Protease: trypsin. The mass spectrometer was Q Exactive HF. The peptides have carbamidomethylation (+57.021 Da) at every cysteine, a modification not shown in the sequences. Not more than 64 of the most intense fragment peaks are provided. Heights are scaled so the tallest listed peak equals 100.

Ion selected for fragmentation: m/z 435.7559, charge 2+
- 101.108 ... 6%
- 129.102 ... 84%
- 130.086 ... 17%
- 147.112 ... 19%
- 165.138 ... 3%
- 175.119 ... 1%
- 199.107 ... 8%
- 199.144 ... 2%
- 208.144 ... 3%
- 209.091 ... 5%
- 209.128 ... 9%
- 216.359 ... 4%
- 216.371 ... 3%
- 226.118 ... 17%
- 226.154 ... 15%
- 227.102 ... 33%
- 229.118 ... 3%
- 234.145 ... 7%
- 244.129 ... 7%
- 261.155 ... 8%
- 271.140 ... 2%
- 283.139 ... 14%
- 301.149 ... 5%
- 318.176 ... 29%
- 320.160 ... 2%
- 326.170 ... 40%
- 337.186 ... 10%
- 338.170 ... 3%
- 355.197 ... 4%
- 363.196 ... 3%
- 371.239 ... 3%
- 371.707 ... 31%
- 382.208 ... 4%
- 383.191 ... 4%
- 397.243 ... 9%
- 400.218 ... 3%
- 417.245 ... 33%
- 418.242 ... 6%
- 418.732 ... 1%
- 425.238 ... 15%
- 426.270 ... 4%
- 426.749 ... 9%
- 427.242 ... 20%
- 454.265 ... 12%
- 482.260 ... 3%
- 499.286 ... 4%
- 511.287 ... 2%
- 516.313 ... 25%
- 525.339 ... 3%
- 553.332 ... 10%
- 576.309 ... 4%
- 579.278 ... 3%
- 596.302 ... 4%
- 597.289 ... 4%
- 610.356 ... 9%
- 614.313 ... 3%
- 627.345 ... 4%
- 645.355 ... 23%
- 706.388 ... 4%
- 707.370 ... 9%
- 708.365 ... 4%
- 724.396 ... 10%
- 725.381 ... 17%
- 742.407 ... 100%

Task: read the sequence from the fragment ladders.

The precursor has m/z 435.7559 and charge 2+, which gives a neutral mass of 869.497 Da.

The y series is read from the C-terminus and starts from water plus a proton (19.018):
y1 147.112: +128.094 = K
y2 261.155: +114.043 = N
y3 318.176: +57.021 = G
y4 417.245: +99.069 = V
y5 516.313: +99.068 = V
y6 645.355: +129.042 = E
y7 742.407: +97.052 = P
Last y -> MH+ (whole peptide): 128.10 = K

b series, read from the N-terminus, starting from a proton (1.007):
b2 226.154: +225.147 = a gap that fits K + P (order open)
b3 355.197: +129.043 = E
b4 454.265: +99.068 = V
b5 553.332: +99.067 = V
b6 610.356: +57.024 = G
b7 724.396: +114.040 = N
From the last b ion up to MH+ less water: 128.10 = K

Match: KPEVVGNK, calculated mass 869.497 Da.

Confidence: 99%
Identified fragments:
- y7, 742.407
- y1-H2O, 129.102
- internal-PEV, 326.170
- y4, 417.245
- internal-PE, 227.102
- y7++, 371.707
- y3, 318.176
- y5, 516.313
- y6, 645.355
- prec-NH3++, 427.242
- y1, 147.112
- y7-NH3, 725.381
- y1-NH3, 130.086
- b2, 226.154
- internal-PEVV, 425.238
- b4, 454.265
- b5, 553.332
- b3-H2O, 337.186
- b7, 724.396
- prec-H2O++, 426.749
- b6, 610.356
- y4++, 209.128
- b7-NH3, 707.370
- y2, 261.155
- internal-PE-CO, 199.107
- y2-NH3, 244.129
- a1, 101.108
- internal-PE-H2O, 209.091
- y3-NH3, 301.149
- b3, 355.197
- y6-H2O, 627.345
- b7-H2O, 706.388
- a4, 426.270
- internal-PEVVGN, 596.302
- y5-NH3, 499.286
- internal-EV, 229.118
- a5, 525.339
- internal-PEVVG, 482.260
- y4-NH3, 400.218
- y7-NH3++, 363.196
- b2-H2O, 208.144
- b3-NH3, 338.170
- internal-VV, 199.144
- internal-VGN, 271.140